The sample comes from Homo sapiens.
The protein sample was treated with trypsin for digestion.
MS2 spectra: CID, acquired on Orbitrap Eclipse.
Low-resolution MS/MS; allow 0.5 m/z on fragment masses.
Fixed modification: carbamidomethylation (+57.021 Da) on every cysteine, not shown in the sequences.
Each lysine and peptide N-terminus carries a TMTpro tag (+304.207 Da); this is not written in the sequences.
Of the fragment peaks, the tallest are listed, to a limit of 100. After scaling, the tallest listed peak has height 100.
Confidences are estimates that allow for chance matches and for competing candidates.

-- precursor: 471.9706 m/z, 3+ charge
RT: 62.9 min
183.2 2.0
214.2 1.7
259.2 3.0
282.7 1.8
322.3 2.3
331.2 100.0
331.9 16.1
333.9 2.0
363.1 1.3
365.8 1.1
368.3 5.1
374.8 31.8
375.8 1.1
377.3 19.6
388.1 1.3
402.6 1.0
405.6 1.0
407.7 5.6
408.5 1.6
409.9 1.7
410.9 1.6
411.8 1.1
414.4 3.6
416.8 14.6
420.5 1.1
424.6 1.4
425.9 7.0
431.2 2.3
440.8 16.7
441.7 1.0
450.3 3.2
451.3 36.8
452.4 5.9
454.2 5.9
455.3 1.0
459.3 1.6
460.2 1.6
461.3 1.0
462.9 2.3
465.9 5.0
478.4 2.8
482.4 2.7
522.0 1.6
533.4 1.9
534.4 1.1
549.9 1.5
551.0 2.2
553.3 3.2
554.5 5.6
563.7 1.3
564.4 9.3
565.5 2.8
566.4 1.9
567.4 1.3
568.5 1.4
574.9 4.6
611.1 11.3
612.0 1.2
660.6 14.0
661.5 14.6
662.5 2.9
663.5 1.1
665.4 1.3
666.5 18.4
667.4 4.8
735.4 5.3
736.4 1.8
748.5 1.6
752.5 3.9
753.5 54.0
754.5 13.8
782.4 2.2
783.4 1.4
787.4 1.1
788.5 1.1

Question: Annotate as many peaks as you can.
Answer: [(451.3, "y1 +K"), (564.4, "y2 +I"), (661.5, "y3 +P"), (331.2, "y3++"), (374.8, "y4++ +S"), (431.2, "y5++ +I"), (553.3, "b2 +TF"), (666.5, "b3 +I"), (753.5, "b4 +S"), (377.3, "b4++"), (425.9, "b5++ +P"), (482.4, "b6++ +I"), (735.4, "b4-H2O"), (368.3, "b4-H2O++"), (416.8, "b5-H2O++"), (452.4, "y1 iso1"), (565.5, "y2 iso1"), (662.5, "y3 iso1"), (667.4, "b3 iso1"), (736.4, "b4-H2O iso1"), (754.5, "b4 iso1")]

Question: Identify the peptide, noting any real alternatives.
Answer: TFISPIK
Reliability: secure
Other contenders: none

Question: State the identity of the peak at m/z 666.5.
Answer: m/z 666.5 is assigned as b3, that is, the first 3 residues (TFI), charge 1+.